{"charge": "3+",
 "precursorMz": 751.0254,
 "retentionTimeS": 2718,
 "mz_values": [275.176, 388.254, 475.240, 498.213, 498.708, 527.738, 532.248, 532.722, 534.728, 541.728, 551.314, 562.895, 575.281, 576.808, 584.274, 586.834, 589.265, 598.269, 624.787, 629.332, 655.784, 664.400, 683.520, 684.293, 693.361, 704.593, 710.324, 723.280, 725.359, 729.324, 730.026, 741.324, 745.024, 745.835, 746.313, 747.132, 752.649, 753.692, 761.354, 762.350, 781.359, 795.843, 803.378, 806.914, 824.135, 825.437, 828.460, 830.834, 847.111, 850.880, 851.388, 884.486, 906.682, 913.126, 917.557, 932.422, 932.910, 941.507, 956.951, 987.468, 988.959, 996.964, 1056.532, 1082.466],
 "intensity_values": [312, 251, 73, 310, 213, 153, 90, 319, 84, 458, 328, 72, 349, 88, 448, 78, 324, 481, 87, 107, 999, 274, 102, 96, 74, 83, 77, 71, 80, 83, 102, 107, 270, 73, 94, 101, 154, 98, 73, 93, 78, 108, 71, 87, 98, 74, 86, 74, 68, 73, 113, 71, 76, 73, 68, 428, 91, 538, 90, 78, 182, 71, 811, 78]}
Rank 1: IM[+15.9949]KGEADAM[+31.9898]SLDGGYLYIAGK [fairly confident]
Modifications: oxidation on M2 and dioxidation on M9
Formula: C97H155N23O34S2
Backbone bonds with an ion: 12 of 20
Protein match: Serotransferrin (TF, Q29443)
Location: 403-423
Taxon: Bos taurus
Fragment ions: y3 = 275.18; y4 = 388.25; b9++ = 498.21; b10-H2O++ = 532.72; b10++ = 541.73; y5 = 551.31; b5 = 575.28; y11-NH3++ = 576.81; b11-H2O++ = 589.27; b11++ = 598.27; b12++ = 655.78; y6 = 664.40; b13++ = 684.29; parent-H2O+++ = 745.02; b7 = 761.35; y15++ = 803.38; b16++ = 850.88; b16++ 13C = 851.39; y8 = 884.49; b17++ = 932.42; y9 = 941.51; y19-NH3++ = 987.47; b18++ = 988.96; y10 = 1056.53; b10 = 1082.47

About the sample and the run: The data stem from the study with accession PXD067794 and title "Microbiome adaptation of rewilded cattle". Species of origin: Bos taurus. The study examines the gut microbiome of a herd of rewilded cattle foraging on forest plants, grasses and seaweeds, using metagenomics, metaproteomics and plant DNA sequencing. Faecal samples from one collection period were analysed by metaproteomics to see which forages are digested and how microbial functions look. Recorded for this sample: material: feces; setting: rewilded free-ranging herd, forest and coastal foraging; extract: microbial cell protein, in-gel tryptic digest. enzyme=trypsin. The instrument used was timsTOF Pro.